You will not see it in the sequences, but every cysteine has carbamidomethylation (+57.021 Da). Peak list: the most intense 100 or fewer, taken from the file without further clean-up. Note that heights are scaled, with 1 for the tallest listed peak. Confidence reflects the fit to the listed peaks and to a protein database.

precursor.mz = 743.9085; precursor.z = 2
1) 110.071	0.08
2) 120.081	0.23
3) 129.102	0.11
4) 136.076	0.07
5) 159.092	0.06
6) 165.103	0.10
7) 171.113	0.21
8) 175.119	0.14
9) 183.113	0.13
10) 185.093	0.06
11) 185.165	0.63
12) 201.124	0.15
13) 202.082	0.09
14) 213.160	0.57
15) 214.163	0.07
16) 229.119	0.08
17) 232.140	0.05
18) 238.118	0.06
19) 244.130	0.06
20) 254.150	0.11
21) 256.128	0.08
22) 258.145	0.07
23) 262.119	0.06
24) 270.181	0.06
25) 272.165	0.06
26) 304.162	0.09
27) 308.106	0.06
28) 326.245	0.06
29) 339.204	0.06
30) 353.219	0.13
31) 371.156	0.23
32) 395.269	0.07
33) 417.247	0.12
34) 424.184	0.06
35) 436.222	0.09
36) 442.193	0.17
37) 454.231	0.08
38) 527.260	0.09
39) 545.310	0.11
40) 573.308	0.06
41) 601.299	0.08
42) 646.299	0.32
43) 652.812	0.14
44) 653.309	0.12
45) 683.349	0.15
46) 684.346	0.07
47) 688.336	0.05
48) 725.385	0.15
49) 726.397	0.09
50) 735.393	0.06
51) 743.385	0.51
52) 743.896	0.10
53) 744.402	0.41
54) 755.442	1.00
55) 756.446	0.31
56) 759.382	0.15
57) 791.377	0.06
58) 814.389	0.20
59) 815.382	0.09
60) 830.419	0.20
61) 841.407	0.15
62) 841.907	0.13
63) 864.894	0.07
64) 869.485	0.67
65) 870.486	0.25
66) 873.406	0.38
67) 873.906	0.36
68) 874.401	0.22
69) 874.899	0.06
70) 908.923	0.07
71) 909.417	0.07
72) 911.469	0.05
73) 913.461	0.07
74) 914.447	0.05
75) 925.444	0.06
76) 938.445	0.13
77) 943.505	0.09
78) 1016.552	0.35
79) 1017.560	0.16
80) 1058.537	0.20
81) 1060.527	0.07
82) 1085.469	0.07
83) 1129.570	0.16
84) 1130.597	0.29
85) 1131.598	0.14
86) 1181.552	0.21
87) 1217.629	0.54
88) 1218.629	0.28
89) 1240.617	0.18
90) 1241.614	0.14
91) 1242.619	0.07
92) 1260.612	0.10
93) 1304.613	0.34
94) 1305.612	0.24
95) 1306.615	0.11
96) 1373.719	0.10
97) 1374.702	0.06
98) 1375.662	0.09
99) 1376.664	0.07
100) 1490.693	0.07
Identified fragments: 175.119 is y1+; 304.162 is y2+; 417.247 is y3+; 545.310 is y4+; 755.442 is y6+; 869.485 is y7+; 1016.552 is y8+; 1130.597 is y9+; 1217.629 is y10+; 1373.719 is y12+; 171.113 is b2+; 270.181 is b3+; 339.204 is b4-H2O+; 454.231 is b5-NH3+; 601.299 is b6-NH3+; 735.393 is prec-NH3++; 244.130 is int(GVS); 120.081 is F immonium; 756.446 is y6+ iso1; 870.486 is y7+ iso1; 1017.560 is y8+ iso1; 1131.598 is y9+ iso1; 1218.629 is y10+ iso1
Rank 1: IGVSNFNPLQIER, secure
Mods: none
Calculated monoisotopic mass: 1485.7940 Da
Mass error: +5.7 ppm
Share of listed intensity explained: 34%
Order not fixed by the main ion series: P8-L9

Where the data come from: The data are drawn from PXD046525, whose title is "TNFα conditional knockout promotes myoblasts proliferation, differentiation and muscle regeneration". Taxonomy: Mus musculus. Conditions of this sample: material: primary myoblasts; genotype: floxed control (Tnf flox); time: 2 days differentiation; extract: cytoplasmic protein fraction. Cleavage enzyme: trypsin. The fragmentation method was HCD, and the measurements were made on Orbitrap Exploris 480.